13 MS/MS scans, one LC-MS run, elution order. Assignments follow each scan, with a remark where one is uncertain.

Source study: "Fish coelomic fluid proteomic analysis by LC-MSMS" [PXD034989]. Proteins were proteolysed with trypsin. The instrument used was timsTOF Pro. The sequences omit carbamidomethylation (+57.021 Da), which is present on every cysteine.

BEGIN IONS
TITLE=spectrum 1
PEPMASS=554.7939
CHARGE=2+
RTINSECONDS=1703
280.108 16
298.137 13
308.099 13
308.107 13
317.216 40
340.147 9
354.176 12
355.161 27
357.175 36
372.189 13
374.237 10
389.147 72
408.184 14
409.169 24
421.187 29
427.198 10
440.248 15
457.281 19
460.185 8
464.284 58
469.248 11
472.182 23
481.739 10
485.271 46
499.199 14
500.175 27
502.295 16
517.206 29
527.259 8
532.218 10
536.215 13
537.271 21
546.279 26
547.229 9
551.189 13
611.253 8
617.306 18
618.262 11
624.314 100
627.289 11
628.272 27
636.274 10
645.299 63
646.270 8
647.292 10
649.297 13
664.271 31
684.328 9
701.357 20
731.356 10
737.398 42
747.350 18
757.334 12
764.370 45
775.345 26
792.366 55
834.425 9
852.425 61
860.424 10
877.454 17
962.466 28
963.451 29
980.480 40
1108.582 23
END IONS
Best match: KQDICFLGK (prob. 99%)
Protein match: Plasma retinol-binding protein II (LOC109067326, A0A8C1IDV2)
Observed mass: 1107.573 Da
Peak identities: 317.22 is y3 | 464.28 is y4 | 624.31 is y5 | 737.40 is y6 | 852.43 is y7 | 980.48 is y8 | 372.19 is b3 | 485.27 is b4 | 645.30 is b5 | 792.37 is b6 | 962.47 is b8 | 481.74 is b8 2+ | 963.45 is y8-NH3 | 354.18 is b3-H2O | 355.16 is b3-NH3 | 627.29 is b5-H2O | 628.27 is b5-NH3 | 775.35 is b6-NH3 | 617.31 is a5 | 764.37 is a6 | 546.28 is parent-NH3 2+ | 1108.58 is parent | 280.11 is int(CF-CO) | 308.11 is int(CF) | 357.18 is int(QDI) | 389.15 is int(DIC) | 421.19 is int(ICF) | 517.21 is int(QDIC) | 536.22 is int(DICF)

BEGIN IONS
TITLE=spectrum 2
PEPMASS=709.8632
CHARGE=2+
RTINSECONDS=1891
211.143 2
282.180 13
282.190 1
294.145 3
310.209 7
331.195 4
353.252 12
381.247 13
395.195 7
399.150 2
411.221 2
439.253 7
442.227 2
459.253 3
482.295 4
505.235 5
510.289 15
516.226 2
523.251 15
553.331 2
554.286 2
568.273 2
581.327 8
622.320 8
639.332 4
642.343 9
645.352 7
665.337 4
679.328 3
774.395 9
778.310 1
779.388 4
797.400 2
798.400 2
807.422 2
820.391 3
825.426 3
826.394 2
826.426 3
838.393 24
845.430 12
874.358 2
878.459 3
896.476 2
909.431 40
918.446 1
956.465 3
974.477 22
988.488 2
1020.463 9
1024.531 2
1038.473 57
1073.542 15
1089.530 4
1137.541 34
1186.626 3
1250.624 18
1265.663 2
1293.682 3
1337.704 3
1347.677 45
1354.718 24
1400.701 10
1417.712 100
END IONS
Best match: APLVEAESVQTM[Oxidation]K (prob. 99%)
Observed mass: 1417.712 Da
Peak identities: 294.15 is y2 | 395.20 is y3 | 523.25 is y4 | 622.32 is y5 | 838.39 is y7 | 909.43 is y8 | 1038.47 is y9 | 1137.54 is y10 | 1250.62 is y11 | 1347.68 is y12 | 282.18 is b3 | 381.25 is b4 | 510.29 is b5 | 581.33 is b6 | 797.40 is b8 | 896.48 is b9 | 1024.53 is b10 | 331.20 is y3-CH4SO | 459.25 is y4-CH4SO | 645.35 is y6-CH4SO | 774.40 is y7-CH4SO | 820.39 is y7-H2O | 845.43 is y8-CH4SO | 974.48 is y9-CH4SO | 1020.46 is y9-H2O | 1073.54 is y10-CH4SO | 1186.63 is y11-CH4SO | 665.34 is y12-H2O 2+ | 779.39 is b8-H2O | 878.46 is b9-H2O | 353.25 is a4 | 482.30 is a5 | 553.33 is a6 | 211.14 is int(PL) | 310.21 is int(PLV) | 439.25 is int(PLVE) | 639.33 is int(PLVEAE) | 798.40 is b8 13C

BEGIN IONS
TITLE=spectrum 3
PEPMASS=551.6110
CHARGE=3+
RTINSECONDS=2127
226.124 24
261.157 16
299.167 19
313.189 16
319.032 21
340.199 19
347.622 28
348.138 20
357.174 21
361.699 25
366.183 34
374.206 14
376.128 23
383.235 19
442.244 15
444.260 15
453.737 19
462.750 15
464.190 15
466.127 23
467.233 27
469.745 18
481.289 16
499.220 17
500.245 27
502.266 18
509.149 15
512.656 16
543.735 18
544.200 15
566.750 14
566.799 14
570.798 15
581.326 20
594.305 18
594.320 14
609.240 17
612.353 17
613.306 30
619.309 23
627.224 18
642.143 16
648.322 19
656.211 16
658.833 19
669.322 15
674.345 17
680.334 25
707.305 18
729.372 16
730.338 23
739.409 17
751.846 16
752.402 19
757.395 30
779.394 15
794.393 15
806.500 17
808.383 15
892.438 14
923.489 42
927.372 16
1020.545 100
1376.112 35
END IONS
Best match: FLQDEPPSQVEHVK (prob. 90%)
Observed mass: 1651.811 Da
Peak identities: 383.24 is y3 | 739.41 is y6 | 923.49 is y8 | 1020.55 is y9 | 261.16 is b2 | 730.34 is b6 | 594.32 is y5-NH3 | 361.70 is y6-NH3 2+ | 453.74 is y8-NH3 2+ | 502.27 is y9-NH3 2+ | 357.17 is int(LQD)

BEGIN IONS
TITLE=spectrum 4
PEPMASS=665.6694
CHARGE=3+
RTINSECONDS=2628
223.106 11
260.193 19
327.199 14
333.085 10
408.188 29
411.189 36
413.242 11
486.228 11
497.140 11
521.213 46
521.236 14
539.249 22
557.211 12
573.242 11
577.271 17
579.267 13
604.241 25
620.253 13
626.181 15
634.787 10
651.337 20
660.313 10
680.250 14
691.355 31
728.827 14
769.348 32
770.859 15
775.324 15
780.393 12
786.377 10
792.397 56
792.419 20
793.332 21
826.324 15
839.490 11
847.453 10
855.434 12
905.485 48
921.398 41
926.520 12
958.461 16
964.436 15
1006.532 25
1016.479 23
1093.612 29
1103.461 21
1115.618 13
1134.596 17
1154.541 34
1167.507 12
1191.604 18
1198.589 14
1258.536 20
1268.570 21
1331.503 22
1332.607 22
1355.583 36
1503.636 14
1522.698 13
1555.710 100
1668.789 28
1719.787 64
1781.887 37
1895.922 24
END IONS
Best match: VNLIVTSDHGMTQLSHDK (prob. 99%)
Observed mass: 1993.986 Da
Peak identities: 486.23 is y4 | 1016.48 is y9 | 577.27 is y10 2+ | 1268.57 is y11 | 634.79 is y11 2+ | 1355.58 is y12 | 728.83 is y13 2+ | 1555.71 is y14 | 1668.79 is y15 | 1781.89 is y16 | 1895.92 is y17 | 327.20 is b3 | 769.35 is y14-H2O 2+

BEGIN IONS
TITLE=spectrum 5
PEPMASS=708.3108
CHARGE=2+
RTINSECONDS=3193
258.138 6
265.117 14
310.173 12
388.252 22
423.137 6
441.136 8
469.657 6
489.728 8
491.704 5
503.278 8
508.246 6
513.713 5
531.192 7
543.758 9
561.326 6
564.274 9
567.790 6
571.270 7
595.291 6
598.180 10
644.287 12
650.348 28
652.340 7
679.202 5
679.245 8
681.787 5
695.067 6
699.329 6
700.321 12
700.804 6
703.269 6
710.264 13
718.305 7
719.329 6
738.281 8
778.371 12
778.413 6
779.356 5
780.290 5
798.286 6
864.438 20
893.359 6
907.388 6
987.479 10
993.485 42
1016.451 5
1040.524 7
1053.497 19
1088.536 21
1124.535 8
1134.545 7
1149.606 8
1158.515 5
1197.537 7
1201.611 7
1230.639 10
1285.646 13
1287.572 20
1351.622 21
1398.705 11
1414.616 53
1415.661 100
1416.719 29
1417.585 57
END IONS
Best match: SMGM[Oxidation]EDVFDLQK (prob. 90%) or SM[Oxidation]GMEDVFDLQK (prob. 5%)
These differ only in where the modification sits.
Observed mass: 1414.607 Da
Peak identities (first sequence): 388.25 is y3 | 503.28 is y4 | 650.35 is y5 | 864.44 is y7 | 993.49 is y8 | 1197.54 is y10 | 423.14 is b4

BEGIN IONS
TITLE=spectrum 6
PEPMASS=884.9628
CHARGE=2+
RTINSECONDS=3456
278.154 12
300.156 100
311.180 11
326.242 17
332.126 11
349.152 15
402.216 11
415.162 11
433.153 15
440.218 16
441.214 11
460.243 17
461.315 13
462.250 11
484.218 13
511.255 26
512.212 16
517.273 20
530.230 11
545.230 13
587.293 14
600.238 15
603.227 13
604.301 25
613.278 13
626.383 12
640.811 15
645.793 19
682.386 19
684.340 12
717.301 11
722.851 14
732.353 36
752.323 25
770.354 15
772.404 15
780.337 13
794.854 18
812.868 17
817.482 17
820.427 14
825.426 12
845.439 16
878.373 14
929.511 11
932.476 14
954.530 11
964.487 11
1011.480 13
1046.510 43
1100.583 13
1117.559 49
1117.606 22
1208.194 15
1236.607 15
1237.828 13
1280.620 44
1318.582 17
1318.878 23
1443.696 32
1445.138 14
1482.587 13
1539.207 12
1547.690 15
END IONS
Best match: LLVYYANSLQSGTPSR (prob. 99%)
Protein match: Ig-like domain-containing protein (A0A8C2C808)
Observed mass: 1767.911 Da
Peak identities: 460.24 is y4 | 517.27 is y5 | 604.30 is y6 | 732.35 is y7 | 845.44 is y8 | 932.48 is y9 | 1046.51 is y10 | 1117.56 is y11 | 1280.62 is y12 | 640.81 is y12 2+ | 1443.70 is y13 | 326.24 is b3 | 820.43 is b7-NH3 | 512.21 is int(YYAN)

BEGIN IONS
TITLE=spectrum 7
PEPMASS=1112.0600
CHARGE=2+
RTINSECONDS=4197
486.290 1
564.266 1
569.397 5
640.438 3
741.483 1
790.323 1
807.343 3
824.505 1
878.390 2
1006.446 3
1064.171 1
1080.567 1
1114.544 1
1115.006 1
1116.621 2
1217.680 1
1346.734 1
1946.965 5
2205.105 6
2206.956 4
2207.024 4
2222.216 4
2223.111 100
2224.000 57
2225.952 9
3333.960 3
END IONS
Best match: YITGENEAGATIDM[Oxidation]TAPVLIK (prob. 90%)
Observed mass: 2222.105 Da
Peak identities: 569.40 is y5 | 640.44 is y6 | 741.48 is y7 | 1116.62 is y10 | 1217.68 is y11 | 1946.97 is y19 | 564.27 is b5 | 807.34 is b7 | 878.39 is b8 | 1006.45 is b10 | 790.32 is b7-NH3 | 2223.11 is parent

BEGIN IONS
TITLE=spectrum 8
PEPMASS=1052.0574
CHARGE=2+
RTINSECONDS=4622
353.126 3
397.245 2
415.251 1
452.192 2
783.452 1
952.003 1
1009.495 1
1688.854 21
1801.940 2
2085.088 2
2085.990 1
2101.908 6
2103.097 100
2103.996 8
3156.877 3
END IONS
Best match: SLTLPGLTDPVPMYEDVKK (prob. 90%)
Observed mass: 2102.100 Da
Peak identities: 1009.50 is y8 | 1688.85 is y15 | 1801.94 is y16 | 952.00 is y17 2+ | 415.25 is b4 | 783.45 is b8 | 397.25 is b4-H2O | 2103.10 is parent

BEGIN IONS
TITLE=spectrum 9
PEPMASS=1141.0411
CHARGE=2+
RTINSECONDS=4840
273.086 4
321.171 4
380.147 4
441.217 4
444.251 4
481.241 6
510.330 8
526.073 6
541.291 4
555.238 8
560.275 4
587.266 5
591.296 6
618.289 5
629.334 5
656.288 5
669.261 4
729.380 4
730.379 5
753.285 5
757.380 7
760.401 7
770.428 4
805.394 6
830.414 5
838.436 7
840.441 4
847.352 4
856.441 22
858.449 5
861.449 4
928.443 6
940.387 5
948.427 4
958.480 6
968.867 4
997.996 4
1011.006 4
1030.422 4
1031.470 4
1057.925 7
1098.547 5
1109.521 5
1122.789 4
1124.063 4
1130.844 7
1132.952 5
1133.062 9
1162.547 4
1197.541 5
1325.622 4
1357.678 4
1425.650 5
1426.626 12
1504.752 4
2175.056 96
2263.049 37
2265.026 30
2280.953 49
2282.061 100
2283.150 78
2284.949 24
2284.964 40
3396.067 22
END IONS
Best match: AVESADALVTQDFEDVDTLDK (prob. 60%)
Observed mass: 2280.068 Da
Peak identities: 591.30 is y5 | 805.39 is y7 | 1425.65 is y12 | 757.38 is b8 | 856.44 is b9 | 555.24 is b6-H2O | 838.44 is b9-H2O | 729.38 is a8

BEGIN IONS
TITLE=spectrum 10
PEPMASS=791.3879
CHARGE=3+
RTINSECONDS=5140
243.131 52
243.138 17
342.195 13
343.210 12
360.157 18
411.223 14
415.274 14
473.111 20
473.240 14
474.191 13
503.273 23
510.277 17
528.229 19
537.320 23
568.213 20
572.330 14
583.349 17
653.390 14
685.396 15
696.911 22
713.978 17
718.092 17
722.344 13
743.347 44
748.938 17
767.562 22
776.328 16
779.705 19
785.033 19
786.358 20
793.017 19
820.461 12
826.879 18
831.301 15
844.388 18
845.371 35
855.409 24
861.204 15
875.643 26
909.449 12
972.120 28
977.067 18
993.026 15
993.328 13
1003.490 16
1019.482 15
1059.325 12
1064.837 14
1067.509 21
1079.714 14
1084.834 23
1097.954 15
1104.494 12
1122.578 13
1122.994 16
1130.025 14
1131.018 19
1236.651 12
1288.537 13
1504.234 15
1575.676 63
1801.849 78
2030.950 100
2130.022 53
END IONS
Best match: LEVMVILDKTEDMCSVAFSGK (prob. 90%)
Protein match: Complement component c3b, tandem duplicate 2 (LOC109047018, A0A8C2FSH7)
Observed mass: 2371.142 Da
Peak identities: 855.41 is y8 | 844.39 is y15 2+ | 2030.95 is y18 | 2130.02 is y19 | 1130.03 is y20 2+ | 243.13 is b2 | 473.24 is b4 | 685.40 is b6 | 360.16 is int(EVM)

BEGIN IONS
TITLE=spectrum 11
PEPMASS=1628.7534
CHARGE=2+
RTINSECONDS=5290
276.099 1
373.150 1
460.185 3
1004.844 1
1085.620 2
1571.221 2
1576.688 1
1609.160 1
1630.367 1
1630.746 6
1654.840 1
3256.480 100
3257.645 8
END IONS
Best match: NLKPAVISVYDYYQPSDAFETTYMSPCP (prob. 60%)
Observed mass: 3255.492 Da
Peak identities: 276.10 is y2 | 373.15 is y3 | 460.19 is y4 | 1085.62 is b10 | 1654.84 is b14 | 1571.22 is b27 2+ | 3256.48 is parent

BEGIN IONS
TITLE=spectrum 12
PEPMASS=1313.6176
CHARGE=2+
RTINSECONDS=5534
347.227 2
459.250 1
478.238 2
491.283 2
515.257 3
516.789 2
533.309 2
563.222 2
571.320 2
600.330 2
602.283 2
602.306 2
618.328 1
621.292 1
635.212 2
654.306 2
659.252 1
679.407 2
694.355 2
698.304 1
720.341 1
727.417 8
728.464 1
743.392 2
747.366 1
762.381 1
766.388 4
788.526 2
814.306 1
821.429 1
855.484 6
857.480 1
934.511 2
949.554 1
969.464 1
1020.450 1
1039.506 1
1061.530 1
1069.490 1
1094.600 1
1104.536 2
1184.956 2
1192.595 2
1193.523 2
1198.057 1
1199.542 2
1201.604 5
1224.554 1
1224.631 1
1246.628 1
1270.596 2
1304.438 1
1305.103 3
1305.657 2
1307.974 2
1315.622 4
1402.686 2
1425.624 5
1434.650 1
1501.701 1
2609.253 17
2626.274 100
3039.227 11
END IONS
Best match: ELVFFECIADSNPPNTCVWISK (prob. 90%)
Observed mass: 2625.221 Da
Peak identities: 347.23 is y3 | 533.31 is y4 | 1104.54 is y9 | 1201.60 is y10 | 1315.62 is y11 | 1402.69 is y12 | 1069.49 is y18 2+ | 1224.55 is b10 | 1425.62 is b12 | 618.33 is b5-H2O | 747.37 is b6-H2O | 1305.10 is parent-NH3 2+

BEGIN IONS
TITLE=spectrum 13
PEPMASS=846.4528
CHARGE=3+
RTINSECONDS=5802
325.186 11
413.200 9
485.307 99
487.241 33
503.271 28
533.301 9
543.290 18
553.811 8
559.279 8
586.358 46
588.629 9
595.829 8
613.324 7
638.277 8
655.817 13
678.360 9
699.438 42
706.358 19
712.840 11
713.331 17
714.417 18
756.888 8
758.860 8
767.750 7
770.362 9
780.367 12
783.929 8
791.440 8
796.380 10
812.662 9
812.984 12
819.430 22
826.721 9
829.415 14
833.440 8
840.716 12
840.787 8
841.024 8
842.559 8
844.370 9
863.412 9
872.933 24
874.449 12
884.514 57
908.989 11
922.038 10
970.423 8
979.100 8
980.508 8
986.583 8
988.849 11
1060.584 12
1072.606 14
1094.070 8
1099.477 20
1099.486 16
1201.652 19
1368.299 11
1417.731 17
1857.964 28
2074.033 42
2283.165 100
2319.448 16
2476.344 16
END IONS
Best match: FAPNIYILQYLESTGQLTPQIK (prob. 90%)
Observed mass: 2536.337 Da
Peak identities: 485.31 is y4 | 586.36 is y5 | 699.44 is y6 | 884.51 is y8 | 1072.61 is y10 | 1201.65 is y11 | 543.29 is b5 | 706.36 is b6 | 819.43 is b7 | 1060.58 is b9 | 678.36 is a6 | 791.44 is a7 | 840.79 is parent-NH3 3+ | 325.19 is int(PNI) | 714.42 is int(PNIYIL)